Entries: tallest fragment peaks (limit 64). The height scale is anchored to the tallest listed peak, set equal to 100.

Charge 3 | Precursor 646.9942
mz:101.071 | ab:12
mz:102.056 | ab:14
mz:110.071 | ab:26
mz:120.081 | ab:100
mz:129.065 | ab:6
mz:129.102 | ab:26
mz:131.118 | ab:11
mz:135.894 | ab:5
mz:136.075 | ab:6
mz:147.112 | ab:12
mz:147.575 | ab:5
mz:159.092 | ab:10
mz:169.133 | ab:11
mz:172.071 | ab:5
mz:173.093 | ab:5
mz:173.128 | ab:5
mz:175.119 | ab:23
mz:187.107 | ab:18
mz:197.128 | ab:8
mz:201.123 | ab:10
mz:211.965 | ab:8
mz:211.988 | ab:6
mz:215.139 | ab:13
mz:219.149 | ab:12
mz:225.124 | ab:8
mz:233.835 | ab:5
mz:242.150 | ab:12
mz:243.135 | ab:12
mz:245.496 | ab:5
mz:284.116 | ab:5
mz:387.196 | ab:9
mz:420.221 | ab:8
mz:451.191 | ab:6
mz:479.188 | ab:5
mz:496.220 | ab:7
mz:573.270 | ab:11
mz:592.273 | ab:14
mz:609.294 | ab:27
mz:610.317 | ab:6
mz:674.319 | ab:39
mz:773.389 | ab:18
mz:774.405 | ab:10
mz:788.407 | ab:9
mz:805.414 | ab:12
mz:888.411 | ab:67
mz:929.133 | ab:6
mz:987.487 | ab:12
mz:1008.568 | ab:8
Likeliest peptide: QETHLPVFVDVTH[+15.9949]STGR
Match confidence: 0.90
Other contenders: none in contention
Mods: oxidation on H13
Chemical formula: C84H131N25O28
Monoisotopic mass: 1937.9595 Da
Mass error: +0.6 ppm
Share of listed intensity explained: 66%
Backbone bonds with an ion: 10 of 16
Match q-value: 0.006
Protein: Protein AroA(G) (aroA, P39912)
Order not shown by the fragments: Q1-H4, P6-V7, S14-G16
Assignments: imm F at 120.08; y8 at 888.41; y6 at 674.32; b5 at 609.29; imm H at 110.07; y1 at 175.12; y7 at 773.39; imm E at 102.06; b5-NH3 at 592.27; b7 at 805.41; y9 at 987.49; a1 at 101.07; int(PV-CO) at 169.13; y5 at 573.27; int(VT) at 201.12; b7-NH3 at 788.41; y7^2 at 387.20; int(PV) at 197.13; y4 at 420.22; b4 at 496.22; b4-NH3 at 479.19; int(VT-CO) at 173.13

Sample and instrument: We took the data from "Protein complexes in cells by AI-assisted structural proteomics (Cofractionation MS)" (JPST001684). Organism(s): Bacillus subtilis subsp. subtilis str. 168. Recorded for this sample: strain: 168. Enzymatic digestion was performed using trypsin. The data come from Q Exactive.